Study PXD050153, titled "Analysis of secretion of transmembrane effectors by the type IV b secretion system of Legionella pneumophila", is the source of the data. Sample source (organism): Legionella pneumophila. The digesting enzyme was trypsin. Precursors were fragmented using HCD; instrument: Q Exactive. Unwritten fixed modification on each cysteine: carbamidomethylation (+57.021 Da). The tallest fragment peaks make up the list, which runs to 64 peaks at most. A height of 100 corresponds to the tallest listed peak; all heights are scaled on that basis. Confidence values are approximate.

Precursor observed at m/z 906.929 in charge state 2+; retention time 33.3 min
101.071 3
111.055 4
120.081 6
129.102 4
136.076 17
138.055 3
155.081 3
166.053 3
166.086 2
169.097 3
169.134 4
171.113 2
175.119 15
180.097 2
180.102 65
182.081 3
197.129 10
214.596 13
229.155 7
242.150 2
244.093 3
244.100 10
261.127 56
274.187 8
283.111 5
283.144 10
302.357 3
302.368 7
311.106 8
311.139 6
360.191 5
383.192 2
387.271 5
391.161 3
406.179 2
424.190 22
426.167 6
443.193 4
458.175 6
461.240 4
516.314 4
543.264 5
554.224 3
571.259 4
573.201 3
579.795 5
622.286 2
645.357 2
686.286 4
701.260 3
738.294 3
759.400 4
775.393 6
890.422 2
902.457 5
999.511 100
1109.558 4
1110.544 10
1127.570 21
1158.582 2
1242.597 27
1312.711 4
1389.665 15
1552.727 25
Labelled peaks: -
Interpretation: no reliable match
Measured neutral mass: 1811.843 Da